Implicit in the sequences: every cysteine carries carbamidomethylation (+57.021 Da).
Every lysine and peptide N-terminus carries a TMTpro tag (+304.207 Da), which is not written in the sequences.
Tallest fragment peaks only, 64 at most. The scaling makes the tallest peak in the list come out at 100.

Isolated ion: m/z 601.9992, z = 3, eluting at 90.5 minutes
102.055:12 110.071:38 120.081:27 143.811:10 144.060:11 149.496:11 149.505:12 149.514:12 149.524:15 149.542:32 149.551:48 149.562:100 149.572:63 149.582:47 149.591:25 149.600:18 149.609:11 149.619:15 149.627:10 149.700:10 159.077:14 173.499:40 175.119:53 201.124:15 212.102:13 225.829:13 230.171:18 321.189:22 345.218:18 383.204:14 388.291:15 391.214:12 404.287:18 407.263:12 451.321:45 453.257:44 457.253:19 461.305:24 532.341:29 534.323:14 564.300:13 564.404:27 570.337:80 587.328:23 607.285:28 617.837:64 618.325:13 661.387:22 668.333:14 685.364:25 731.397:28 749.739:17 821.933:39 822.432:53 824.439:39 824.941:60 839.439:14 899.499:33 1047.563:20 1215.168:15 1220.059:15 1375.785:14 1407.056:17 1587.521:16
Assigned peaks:
| m/z | ion |
|---|---|
| 175.12 | y(1) |
| 457.25 | y(5) |
| 570.34 | y(6) |
| 685.36 | y(7) |
| 899.50 | y(9) |
| 345.22 | b(3)++ |
| 453.26 | b(5)++ |
| 617.84 | b(8)++ |
| 731.40 | b(11)++ |
| 383.20 | y(4)-NH3 |
| 668.33 | y(7)-NH3 |
| 391.21 | y(8)-NH3++ |
| 607.29 | y(12)-NH3++ |
| 212.10 | int GGP |
Candidate sequences: {"LRDTDTLDLGGPAR": "99%"}
Modifications: only the fixed ones
Matched intensity: 27%
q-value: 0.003
Neutral mass: 1802.976 Da
Order not shown by the fragments: L1-D3, T4-D5, T6-L7, P12-A13

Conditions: Organism of origin: Mus musculus. Digestion of the proteins employed trypsin. Run on Orbitrap Fusion, fragmented with HCD.